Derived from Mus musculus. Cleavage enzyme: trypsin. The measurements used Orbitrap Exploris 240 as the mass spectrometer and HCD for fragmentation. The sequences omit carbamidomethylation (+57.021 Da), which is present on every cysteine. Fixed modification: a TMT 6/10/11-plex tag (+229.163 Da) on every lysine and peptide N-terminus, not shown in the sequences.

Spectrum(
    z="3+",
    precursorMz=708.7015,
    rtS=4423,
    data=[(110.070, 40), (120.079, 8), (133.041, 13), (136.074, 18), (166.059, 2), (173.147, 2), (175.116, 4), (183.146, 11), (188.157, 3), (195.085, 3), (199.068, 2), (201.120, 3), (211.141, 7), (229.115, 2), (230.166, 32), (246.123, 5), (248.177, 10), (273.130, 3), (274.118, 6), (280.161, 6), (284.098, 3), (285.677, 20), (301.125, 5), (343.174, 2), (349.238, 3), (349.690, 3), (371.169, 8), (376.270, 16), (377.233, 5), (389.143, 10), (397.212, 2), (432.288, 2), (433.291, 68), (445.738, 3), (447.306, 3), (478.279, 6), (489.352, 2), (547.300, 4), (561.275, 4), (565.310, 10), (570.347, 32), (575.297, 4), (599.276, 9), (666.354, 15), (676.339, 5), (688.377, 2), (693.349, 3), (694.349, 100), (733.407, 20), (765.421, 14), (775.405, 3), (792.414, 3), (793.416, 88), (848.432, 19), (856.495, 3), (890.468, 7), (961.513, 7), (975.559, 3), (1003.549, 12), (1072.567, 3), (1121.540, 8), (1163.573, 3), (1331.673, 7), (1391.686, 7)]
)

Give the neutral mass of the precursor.
2123.083 Da, calculated as (m/z − 1.00728) × 3.

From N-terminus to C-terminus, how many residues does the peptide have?
14 residues in total.

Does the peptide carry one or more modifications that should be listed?
Negative.

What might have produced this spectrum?
1. FTSEVPICLDYHGK | high, 99%

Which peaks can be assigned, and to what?
- 376.270: y1
- 433.291: y2
- 570.347: y3
- 285.677: y3²⁺
- 733.407: y4
- 848.432: y5
- 961.513: y6
- 1121.540: y7
- 561.275: y7²⁺
- 1331.673: y9
- 377.233: b1
- 478.279: b2
- 565.310: b3
- 694.349: b4
- 793.416: b5
- 890.468: b6
- 1003.549: b7
- 1163.573: b8
- 1391.686: b10
- 547.300: b3-H2O
- 676.339: b4-H2O
- 775.405: b5-H2O
- 349.238: a1
- 666.354: a4
- 765.421: a5
- 975.559: a7
- 183.146: internal-PI-CO
- 195.085: internal-HG
- 201.120: internal-EV-CO
- 211.141: internal-PI
- 229.115: internal-EV
- 246.123: internal-IC-CO
- 273.130: internal-YH-CO
- 274.118: internal-IC
- 301.125: internal-YH
- 371.169: internal-PIC
- 389.143: internal-CLD
- 599.276: internal-PICLD
- 110.070: H immonium
- 120.079: F immonium
- 133.041: C(cam) immonium
- 136.074: Y immonium
- 230.166: whole tag

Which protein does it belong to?
Autophagy-related protein 2 homolog A (Atg2a, Q6P4T0), residues 1645 to 1658.

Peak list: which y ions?
y1, y2, y3, y4, y5, y6, y7 and y9.

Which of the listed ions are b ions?
b1, b2, b3, b4, b5, b6, b7, b8 and b10.